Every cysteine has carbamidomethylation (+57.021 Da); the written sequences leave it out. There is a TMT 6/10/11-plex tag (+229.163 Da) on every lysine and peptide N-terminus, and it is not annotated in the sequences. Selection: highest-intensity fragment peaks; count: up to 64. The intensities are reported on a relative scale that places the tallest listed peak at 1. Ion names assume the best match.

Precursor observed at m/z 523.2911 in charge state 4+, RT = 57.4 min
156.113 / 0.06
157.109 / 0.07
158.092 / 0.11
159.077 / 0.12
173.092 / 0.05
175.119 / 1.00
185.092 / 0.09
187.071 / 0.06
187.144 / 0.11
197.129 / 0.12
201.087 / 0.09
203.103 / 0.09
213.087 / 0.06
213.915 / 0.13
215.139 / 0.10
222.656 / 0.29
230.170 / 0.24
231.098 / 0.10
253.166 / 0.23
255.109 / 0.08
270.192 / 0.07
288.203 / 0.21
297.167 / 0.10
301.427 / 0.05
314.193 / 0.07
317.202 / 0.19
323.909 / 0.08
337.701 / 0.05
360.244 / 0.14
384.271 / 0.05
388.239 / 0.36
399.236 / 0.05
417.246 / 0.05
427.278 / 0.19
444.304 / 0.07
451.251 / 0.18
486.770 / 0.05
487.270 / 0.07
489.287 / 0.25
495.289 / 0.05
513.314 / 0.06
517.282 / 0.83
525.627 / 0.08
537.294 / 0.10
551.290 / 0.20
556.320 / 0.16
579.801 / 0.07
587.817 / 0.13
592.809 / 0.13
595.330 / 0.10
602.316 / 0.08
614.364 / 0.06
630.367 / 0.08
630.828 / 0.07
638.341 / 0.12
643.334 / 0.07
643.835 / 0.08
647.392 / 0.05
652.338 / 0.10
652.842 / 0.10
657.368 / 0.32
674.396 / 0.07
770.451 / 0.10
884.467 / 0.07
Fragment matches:
175.119  y_1
444.304  y_3
222.656  y_3^2+
674.396  y_5
337.701  y_5^2+
495.289  y_8^2+
595.330  y_10^2+
652.842  y_11^2+
317.202  b_1
388.239  b_2
517.282  b_3
630.367  b_4
451.251  b_6^2+
486.770  b_7^2+
551.290  b_8^2+
652.338  b_10^2+
157.109  y_1-18
158.092  y_1-17
314.193  y_2-17
427.278  y_3-17
556.320  y_4-17
657.368  y_5-17
770.451  y_6-17
884.467  b_6-17
592.809  b_9-18^2+
643.334  b_10-18^2+
360.244  a_2
489.287  a_3
159.077  internal DA-28
173.092  internal AE-28
185.092  internal TT-18
187.071  internal DA
187.144  internal TL-28
197.129  internal TL-18
201.087  internal AE
203.103  internal TT
213.087  internal ET-18
215.139  internal TL
231.098  internal ET
270.192  internal IR
399.236  internal EIR
230.170  intact tag
643.835  b_10-18^2+ isotope
Suggested sequence: SAEIRDAETTLTELRR
Certainty: almost certain
Other candidates: nothing close
Modified residues: only the fixed ones; Formula: C84[13C]4H153N26[15N]O31; Theoretical neutral mass: 2089.1330 Da; Matched intensity: 78%; Cleavages seen: 12 of 15; Source protein: Keratin, type I cytoskeletal 18 (Krt18, P05784); Location: 279-294; Protein's organism: Mus musculus; Stretches of unproven order: T12-E13, L14-R15

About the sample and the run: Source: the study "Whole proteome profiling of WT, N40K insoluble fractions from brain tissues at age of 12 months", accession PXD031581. Sample organism: Mus musculus. Hippocampus extracted with RIPA; insoluble pellet in 8 M urea/2% SDS, in-gel digestion, TMT labeling, basic pH RP-HPLC into 80 fractions, 2.5 h C18 nanoLC gradient, Q Exactive HF data-dependent MS/MS. Conditions of this sample: run type: fraction series; material: hippocampus; time: 12 months of age; extract: RIPA-insoluble fraction (8 M urea, 2% SDS); tmt mix: wild type and N40K transgenic; fraction: 32. Peptides were generated by digestion with trypsin. Measured on Q Exactive HF (HCD).